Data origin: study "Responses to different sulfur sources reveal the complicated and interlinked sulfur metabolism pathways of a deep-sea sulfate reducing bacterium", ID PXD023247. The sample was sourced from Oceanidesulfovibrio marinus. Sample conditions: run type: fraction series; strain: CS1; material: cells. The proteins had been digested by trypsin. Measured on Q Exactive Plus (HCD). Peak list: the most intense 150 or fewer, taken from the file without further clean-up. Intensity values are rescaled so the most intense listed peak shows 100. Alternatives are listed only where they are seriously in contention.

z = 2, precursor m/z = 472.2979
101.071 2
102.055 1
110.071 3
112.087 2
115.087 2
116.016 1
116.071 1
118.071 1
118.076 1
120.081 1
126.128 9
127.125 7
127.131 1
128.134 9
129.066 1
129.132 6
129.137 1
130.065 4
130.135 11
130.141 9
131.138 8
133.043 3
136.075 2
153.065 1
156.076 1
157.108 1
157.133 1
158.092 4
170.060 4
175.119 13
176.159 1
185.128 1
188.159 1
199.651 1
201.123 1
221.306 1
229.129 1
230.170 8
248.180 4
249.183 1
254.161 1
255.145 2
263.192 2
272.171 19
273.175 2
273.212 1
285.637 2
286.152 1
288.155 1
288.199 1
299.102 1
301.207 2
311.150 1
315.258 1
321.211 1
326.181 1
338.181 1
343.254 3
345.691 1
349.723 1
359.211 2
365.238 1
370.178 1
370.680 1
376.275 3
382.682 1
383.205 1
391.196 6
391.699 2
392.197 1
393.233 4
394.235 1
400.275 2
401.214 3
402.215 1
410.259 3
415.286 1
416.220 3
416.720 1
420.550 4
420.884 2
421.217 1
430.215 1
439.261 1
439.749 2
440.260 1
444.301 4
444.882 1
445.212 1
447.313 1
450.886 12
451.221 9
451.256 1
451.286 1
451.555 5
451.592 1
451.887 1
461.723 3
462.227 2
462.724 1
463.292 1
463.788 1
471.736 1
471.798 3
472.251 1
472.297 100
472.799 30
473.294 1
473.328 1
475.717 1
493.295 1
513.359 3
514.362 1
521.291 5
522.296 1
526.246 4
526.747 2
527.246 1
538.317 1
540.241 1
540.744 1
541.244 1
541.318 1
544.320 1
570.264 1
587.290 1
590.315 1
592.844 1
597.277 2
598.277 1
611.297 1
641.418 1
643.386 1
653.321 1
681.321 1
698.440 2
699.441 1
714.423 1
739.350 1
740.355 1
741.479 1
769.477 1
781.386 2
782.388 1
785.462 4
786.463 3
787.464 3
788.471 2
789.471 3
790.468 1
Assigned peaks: 472.297 precursor^2+, 472.799 precursor^2+ M+1, 175.119 y1, 130.135 reporter, 128.134 reporter, 130.141 reporter, 126.128 reporter, 230.170 intact tag, 131.138 reporter, 127.125 reporter, 129.132 reporter, 158.092 y1-NH3, 513.359 b3, 698.440 b5, 400.275 b2, 301.207 b1, 112.087 imm R-NH3, 101.071 imm Q, 641.418 b4, 286.152 y3-NH3, 643.386 y6, 273.212 a1, 769.477 b6, 129.137 reporter, 544.320 y5, 127.131 reporter, 229.129 y2-NH3, 463.292 precursor-H2O^2+, 699.441 b5 M+1, 157.108 y1-H2O, 741.479 a6, 514.362 b3 M+1
Plausible peptides:
* [TMT6plex]-AVLQGAR, 0.99
Modified residues: a TMT 6/10/11-plex tag on the N-terminus | Molecular formula: C38[13C]4H75N12[15N]O11 | Explained intensity: 54% | Backbone bonds with an ion: 6 of 6 | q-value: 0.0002 | Order not shown by the fragments: none